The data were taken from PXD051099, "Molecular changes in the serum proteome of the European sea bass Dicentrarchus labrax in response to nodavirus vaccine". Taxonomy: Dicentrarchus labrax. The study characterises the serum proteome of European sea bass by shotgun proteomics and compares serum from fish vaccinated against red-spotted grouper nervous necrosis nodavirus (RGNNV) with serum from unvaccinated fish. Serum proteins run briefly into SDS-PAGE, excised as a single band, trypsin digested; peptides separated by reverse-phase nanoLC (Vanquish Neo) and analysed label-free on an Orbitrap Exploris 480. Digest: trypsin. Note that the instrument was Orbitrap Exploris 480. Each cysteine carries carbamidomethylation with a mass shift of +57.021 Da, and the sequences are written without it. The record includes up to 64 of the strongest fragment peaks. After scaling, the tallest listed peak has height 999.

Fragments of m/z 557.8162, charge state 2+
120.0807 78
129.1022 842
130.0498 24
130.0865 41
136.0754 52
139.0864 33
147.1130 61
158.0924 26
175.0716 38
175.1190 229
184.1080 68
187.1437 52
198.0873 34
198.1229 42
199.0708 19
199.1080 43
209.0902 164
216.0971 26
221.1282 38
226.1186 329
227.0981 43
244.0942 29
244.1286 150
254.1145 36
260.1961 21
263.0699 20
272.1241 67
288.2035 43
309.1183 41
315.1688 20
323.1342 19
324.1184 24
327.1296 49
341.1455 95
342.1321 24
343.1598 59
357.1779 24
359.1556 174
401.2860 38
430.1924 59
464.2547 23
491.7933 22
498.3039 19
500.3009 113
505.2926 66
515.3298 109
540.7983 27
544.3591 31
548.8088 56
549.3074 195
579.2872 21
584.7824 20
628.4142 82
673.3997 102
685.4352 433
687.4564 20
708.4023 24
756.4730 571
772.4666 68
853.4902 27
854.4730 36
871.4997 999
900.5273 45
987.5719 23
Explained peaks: y(1)-NH3 158.0924, y(1) 175.1190, b(2)-H2O 226.1186, int. DAG 244.0942, b(2) 244.1286, y(2) 288.2035, int. KDA 315.1688, b(3)-H2O 341.1455, b(3)-NH3 342.1321, int. DAGL 357.1779, b(3) 359.1556, y(3) 401.2860, b(4) 430.1924, y(4)-NH3 498.3039, y(9)++ 500.3009, y(4) 515.3298, precursor-H2O++ 548.8088, y(5) 628.4142, y(6) 685.4352, y(7) 756.4730, y(8)-H2O 853.4902, y(8)-NH3 854.4730, y(8) 871.4997
Peptide call: DKDAGLNLLR, 0.99
Elemental formula: C47H83N15O16 | Calculated mass: 1113.6142 Da | Precursor error: +3.2 ppm | Intensity explained: 58% | Bonds covered: 9 of 9 | Cleavage: one end was not made by the enzyme | Order not fixed by the main ion series: none